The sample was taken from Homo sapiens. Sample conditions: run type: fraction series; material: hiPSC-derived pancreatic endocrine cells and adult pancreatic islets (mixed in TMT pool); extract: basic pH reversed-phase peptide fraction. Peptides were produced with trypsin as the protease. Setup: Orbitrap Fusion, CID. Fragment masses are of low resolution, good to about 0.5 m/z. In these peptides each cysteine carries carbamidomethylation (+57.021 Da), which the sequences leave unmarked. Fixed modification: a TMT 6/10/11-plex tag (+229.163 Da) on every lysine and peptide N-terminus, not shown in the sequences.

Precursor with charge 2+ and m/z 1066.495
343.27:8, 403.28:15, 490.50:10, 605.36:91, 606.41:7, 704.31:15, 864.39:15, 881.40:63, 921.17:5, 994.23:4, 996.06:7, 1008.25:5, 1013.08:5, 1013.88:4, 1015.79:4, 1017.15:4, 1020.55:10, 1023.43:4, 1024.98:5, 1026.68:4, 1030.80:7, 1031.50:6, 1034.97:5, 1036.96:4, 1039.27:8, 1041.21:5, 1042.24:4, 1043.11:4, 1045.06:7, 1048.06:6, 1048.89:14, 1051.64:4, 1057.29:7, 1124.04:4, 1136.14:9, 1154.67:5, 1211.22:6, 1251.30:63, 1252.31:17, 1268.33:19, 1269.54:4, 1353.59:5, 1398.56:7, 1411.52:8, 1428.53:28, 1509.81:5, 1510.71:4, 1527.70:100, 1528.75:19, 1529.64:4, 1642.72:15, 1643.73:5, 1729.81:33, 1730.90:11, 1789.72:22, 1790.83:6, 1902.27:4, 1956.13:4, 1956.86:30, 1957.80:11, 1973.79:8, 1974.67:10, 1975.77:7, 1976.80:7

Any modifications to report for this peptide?
No, none.

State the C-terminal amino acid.
R, that is, arginine.

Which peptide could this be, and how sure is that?
LFDVCGSQDFESDLDR (almost certain)

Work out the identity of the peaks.
343.27 b1, 403.28 y3, 490.50 b2, 605.36 y5 or b3, 704.31 b4, 864.39 b5, 881.40 y7, 1251.30 b9, 1252.31 b9 isotope, 1268.33 y11, 1398.56 b10, 1411.52 y12-NH3, 1428.53 y12, 1527.70 y13 or b11, 1642.72 y14, 1643.73 y14 isotope, 1729.81 b13, 1730.90 b13 isotope, 1789.72 y15, 1790.83 y15 isotope

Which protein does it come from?
DNA repair protein RAD50 (RAD50, Q92878), residues 629 to 644.

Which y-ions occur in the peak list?
y3, y7, y11, y12, y14 and y15.